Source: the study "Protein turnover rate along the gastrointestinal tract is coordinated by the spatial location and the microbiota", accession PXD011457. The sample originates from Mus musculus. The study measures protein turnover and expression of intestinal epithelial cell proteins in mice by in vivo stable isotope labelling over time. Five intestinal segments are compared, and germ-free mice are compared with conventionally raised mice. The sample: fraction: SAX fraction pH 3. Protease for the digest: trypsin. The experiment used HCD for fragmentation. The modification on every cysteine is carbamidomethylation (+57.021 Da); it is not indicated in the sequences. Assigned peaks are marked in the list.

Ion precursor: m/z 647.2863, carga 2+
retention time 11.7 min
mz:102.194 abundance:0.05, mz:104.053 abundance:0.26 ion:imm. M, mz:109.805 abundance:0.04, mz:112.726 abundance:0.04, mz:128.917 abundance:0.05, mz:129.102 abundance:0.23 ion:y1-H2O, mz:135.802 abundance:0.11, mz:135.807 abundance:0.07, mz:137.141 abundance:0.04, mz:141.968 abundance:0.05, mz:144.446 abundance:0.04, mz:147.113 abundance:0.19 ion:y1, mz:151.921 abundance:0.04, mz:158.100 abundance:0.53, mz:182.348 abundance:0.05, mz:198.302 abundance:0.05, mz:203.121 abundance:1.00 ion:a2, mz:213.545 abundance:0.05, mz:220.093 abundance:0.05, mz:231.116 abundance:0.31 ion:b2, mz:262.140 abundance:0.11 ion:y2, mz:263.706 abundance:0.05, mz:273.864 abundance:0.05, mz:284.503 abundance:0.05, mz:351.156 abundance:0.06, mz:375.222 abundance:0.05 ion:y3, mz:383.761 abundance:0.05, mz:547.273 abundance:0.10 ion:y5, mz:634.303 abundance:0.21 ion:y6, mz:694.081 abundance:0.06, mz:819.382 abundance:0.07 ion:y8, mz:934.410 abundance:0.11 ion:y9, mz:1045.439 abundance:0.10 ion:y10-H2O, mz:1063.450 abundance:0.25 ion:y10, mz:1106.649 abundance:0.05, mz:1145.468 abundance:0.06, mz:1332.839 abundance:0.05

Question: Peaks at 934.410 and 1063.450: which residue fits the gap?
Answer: The gap is 129.040, which matches glutamate (E), residue mass 129.043.

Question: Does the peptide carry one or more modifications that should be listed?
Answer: No, nothing to report.

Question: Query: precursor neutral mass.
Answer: By the relation M = (m/z − 1.00728) × 2, M is 1292.558 Da.

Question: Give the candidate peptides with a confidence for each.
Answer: MVEDGQSGDLDK (99%)

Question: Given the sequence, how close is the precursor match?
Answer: The theoretical value, m/z 647.2850, yields a relative error of +2.0 ppm.

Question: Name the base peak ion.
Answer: m/z 203.121 is a2: the first 2 residues (MV), charge 1+, minus CO.

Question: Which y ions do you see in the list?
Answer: y1, y2, y3, y5, y6, y8, y9 and y10.